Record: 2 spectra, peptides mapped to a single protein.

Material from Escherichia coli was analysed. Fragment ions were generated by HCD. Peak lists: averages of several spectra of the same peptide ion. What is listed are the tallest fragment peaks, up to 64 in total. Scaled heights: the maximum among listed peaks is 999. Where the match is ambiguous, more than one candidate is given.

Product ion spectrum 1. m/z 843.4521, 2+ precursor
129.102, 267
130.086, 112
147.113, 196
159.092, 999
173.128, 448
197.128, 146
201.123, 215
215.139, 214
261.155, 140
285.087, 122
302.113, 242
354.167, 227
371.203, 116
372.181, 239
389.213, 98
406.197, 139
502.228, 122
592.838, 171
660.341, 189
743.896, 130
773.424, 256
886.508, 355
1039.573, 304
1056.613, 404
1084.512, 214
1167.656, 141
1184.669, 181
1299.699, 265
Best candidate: SLWDQGIILRDQNK
Chance of being right: 99%
Ion assignments: 159.092 = imm(W); 173.128 = a2; 1056.613 = y9; 886.508 = y7; 129.102 = y1-H2O; 1299.699 = y11; 773.424 = y6; 302.113 = internal WD; 201.123 = b2; 147.113 = y1; 660.341 = y5; 1184.669 = y10; 592.838 = y10++; 261.155 = y2; 502.228 = b4; 371.203 = y3-H2O; 130.086 = y1-NH3; 389.213 = y3

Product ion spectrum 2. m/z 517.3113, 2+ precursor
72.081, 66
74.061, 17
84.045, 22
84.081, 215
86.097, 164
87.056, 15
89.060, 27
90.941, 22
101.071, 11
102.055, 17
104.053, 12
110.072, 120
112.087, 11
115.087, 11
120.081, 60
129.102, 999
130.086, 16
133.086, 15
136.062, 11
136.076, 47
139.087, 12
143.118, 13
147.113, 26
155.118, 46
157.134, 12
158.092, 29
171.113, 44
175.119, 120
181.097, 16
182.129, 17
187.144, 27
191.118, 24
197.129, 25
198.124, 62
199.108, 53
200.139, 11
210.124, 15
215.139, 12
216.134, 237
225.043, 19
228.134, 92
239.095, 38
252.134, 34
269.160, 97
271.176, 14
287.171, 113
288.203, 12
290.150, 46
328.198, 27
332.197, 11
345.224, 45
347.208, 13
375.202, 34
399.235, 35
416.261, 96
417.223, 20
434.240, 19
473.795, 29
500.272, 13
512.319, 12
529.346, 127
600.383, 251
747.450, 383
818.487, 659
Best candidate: SKAFALAGLR
Chance of being right: 99%
Ion assignments: 818.487 = y8; 747.450 = y7; 600.383 = y6; 216.134 = b2; 84.081 = imm(K-NH3); 86.097 = imm(L/I); 529.346 = y5; 175.119 = y1; 287.171 = b3; 269.160 = b3-H2O; 416.261 = y4; 198.124 = b2-H2O; 120.081 = imm(F); 199.108 = b2-NH3; 290.150 = internal AFA; 345.224 = y3; 171.113 = internal GL; 399.235 = y4-NH3; 473.795 = y9++; 158.092 = y1-NH3; 328.198 = y3-NH3; 434.240 = b4; 271.176 = y2-NH3; 347.208 = internal KAF; 143.118 = internal GL-CO; 288.203 = y2; 512.319 = y5-NH3; 332.197 = internal FAL; 112.087 = imm(R-NH3); 200.139 = internal KA

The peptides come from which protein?
Histidinol-phosphate aminotransferase (hisC, P06986).

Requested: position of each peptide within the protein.
SKAFALAGLR (213-222), SLWDQGIILRDQNK (313-326).

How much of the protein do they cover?
Out of 356 residues, 24; that is 7%.